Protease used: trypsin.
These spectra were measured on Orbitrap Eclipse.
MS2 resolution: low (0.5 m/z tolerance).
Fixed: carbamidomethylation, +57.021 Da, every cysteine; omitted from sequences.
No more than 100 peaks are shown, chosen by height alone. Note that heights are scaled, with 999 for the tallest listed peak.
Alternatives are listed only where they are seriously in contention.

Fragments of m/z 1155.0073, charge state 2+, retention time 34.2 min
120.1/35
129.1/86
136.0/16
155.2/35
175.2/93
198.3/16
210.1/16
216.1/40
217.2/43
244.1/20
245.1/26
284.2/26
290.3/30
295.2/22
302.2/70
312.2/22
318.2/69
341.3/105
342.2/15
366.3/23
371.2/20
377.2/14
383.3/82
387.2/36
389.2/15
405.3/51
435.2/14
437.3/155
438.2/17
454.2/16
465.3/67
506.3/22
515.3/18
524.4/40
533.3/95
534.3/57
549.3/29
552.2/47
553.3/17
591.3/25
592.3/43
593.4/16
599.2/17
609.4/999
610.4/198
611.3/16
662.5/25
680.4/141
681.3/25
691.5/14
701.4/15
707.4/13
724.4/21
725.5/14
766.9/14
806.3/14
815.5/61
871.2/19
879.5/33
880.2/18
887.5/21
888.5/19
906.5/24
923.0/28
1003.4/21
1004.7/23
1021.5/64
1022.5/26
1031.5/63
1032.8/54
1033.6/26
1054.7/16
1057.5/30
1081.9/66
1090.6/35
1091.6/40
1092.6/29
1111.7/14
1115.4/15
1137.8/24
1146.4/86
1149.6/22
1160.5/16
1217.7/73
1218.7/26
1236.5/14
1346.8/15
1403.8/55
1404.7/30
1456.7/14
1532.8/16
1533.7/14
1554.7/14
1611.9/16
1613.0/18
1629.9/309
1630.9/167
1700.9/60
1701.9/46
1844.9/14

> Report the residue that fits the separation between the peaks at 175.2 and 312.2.
Delta = 137.0; match: histidine (H) (residue mass 137.1).

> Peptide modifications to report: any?
No, none.

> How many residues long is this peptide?
21 residues in total.

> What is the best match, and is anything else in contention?
FPGYSKPEGEGEGSYDPEAHR, 99%

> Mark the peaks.
175.2: y1
217.2: a2
245.1: b2
284.2: b3-H2O
295.2: y2-NH3
302.2: b3
312.2: y2
366.3: y3-NH3
383.3: y3
437.3: a4
465.3: b4
524.4: a5
552.2: b5
553.3: b5 isotope
591.3: y5-H2O
592.3: y5-NH3
593.4: y5-NH3 isotope
609.4: y5
610.4: y5 isotope
662.5: b6-H2O
680.4: b6
681.3: b6 isotope
724.4: y6
815.5: y15 2+
879.5: y16 2+
887.5: y7
906.5: b8
923.0: y17 2+
1004.7: y18 2+
1031.5: y9
1092.6: b10
1146.4: precursor-H2O 2+
1149.6: b11
1217.7: y11
1218.7: y11 isotope
1403.8: y13
1629.9: y15
1630.9: y15 isotope
1700.9: b16
1701.9: b16 isotope

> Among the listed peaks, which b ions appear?
b2, b3, b4, b5, b6, b8, b10, b11 and b16.

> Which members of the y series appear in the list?
y1, y2, y3, y5, y6, y7, y9, y11, y13, y15, y16, y17 and y18.

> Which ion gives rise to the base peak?
Ion: y5. m/z: 609.4. Corresponds to the last 5 residues (PEAHR), charge 1+.

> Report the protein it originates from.
Ribosomal protein RPL5 (RPL5, A0A125YYH8), residues 179 to 199.